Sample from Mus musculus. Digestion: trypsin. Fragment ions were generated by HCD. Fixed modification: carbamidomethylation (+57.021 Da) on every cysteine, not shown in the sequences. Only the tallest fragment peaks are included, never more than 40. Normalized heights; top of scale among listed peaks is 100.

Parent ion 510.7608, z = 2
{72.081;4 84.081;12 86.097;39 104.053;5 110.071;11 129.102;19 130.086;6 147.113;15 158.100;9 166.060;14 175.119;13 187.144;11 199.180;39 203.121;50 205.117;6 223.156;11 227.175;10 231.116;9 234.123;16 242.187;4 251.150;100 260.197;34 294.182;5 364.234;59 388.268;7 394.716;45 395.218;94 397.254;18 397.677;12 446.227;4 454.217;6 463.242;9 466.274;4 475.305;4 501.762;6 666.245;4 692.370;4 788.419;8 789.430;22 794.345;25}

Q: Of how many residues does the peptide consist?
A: Length: 8 residues.

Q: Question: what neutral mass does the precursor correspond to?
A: 1019.507 Da, which is the difference m/z − 1.00728 multiplied by 2.

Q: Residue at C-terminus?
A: That is lysine (K).

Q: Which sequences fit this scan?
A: IISEDCRK - high, 95%

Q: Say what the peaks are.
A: {"84.08": "imm(K-NH3)", "86.10": "imm(L/I)", "129.10": "y1-H2O", "130.09": "y1-NH3", "147.11": "y1", "199.18": "a2", "227.18": "b2", "397.68": "y6++", "454.22": "y7++", "463.24": "y3", "794.35": "y6"}

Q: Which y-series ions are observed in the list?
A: y1, y3, y6 and y7.

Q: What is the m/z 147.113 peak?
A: The peak at m/z 147.113 is assigned to y1, which represents the last residue (K), charge 1+.

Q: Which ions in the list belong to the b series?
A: b2.